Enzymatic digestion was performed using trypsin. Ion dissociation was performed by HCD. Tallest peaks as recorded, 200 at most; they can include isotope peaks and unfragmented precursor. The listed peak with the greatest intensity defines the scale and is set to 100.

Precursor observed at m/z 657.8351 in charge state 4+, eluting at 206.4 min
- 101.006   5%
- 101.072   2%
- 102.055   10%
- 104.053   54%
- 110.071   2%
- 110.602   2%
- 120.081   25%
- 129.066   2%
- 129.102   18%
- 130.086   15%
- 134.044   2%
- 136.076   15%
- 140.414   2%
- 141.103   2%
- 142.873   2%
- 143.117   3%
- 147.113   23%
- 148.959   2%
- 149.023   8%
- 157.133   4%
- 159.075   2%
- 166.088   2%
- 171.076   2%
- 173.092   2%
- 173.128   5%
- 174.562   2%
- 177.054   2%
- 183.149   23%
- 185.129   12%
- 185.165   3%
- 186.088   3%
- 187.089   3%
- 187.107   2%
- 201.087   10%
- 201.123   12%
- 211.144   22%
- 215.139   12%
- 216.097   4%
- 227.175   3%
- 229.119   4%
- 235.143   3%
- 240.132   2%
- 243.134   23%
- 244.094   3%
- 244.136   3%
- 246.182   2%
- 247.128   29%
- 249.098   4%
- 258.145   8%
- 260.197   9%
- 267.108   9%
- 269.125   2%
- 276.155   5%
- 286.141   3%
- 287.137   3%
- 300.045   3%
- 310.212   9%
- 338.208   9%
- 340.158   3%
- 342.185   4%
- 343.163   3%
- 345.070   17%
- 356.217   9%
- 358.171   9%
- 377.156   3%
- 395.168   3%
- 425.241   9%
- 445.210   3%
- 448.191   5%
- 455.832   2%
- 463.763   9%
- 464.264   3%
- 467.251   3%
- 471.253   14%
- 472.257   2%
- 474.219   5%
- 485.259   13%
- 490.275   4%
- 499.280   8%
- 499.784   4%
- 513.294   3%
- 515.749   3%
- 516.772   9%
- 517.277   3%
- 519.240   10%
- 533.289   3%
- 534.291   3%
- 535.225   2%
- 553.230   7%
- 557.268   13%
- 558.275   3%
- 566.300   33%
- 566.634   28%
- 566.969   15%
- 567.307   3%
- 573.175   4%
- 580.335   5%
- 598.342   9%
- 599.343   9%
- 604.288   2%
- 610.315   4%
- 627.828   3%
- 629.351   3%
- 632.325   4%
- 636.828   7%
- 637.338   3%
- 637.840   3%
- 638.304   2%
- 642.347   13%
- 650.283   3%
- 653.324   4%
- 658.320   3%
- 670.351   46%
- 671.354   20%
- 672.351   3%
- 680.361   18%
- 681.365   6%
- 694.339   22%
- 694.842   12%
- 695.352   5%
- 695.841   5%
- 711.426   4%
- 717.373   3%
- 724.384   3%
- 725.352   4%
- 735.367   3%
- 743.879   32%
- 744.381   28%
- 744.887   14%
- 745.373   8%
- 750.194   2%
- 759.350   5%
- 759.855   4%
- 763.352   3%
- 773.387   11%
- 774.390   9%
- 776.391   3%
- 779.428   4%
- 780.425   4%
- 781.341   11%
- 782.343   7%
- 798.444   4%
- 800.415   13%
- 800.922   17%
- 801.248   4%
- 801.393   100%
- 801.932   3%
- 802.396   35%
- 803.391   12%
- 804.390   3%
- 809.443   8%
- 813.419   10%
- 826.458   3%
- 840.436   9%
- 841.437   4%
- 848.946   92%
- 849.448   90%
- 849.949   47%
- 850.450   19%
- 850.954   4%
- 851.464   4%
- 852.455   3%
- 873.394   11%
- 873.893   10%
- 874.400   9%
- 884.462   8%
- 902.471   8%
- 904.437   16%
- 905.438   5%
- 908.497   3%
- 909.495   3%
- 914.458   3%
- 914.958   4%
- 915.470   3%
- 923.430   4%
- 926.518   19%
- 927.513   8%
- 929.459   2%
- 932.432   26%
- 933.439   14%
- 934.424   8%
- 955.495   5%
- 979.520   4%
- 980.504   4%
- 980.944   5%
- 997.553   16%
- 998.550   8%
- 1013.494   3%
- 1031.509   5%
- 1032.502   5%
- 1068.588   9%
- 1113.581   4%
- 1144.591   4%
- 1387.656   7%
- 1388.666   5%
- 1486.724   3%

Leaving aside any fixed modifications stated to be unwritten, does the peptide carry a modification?
No, nothing to report.

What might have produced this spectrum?
ERAEALMMPLVDQLENRLGGEEK (confidence 99%)

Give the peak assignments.
mz,ion
101.072,immonium Q
102.055,a1
104.053,immonium M
129.102,y1-H2O
130.086,y1-NH3
147.113,y1
157.133,AL-CO internal
173.092,AE-CO internal
183.149,PL-CO internal
185.129,AL internal
201.087,AE internal
211.144,PL internal
215.139,LE-CO internal
216.097,DQ-CO internal
243.134,LE internal
244.094,DQ internal
244.136,LE internal M+1
258.145,y2-H2O
269.125,b2-NH3
276.155,y2
310.212,PLV internal
340.158,b3-NH3
342.185,MPL internal
343.163,VDQ internal
425.241,PLVD internal
445.210,EALM internal
519.240,y5
557.268,b5
558.275,b5 M+1
566.300,y15³⁺
566.634,y15³⁺ M+1
566.969,y15³⁺ M+2
567.307,y15³⁺ M+3
627.828,y11-H2O²⁺
632.325,y6
636.828,y11²⁺
653.324,parent-H2O⁴⁺
670.351,b6
671.354,b6 M+1
672.351,b6 M+2
694.339,y12²⁺
694.842,y12²⁺ M+1
735.367,y13-NH3²⁺
743.879,y13²⁺
744.381,y13²⁺ M+1
744.887,y13²⁺ M+2
800.415,y14²⁺
800.922,y14²⁺ M+1
801.393,b7
802.396,b7 M+1
840.436,y15-NH3²⁺
848.946,y15²⁺
849.448,y15²⁺ M+1
849.949,y15²⁺ M+2
850.450,y15²⁺ M+3
884.462,y8-H2O
902.471,y8
904.437,a8
905.438,a8 M+1
914.458,y16²⁺
914.958,y16²⁺ M+1
932.432,b8
933.439,b8 M+1
1013.494,y9-H2O
1031.509,y9
1144.591,y10

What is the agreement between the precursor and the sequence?
Expected m/z 657.8335; deviation +2.5 ppm.

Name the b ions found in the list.
b5, b6, b7 and b8.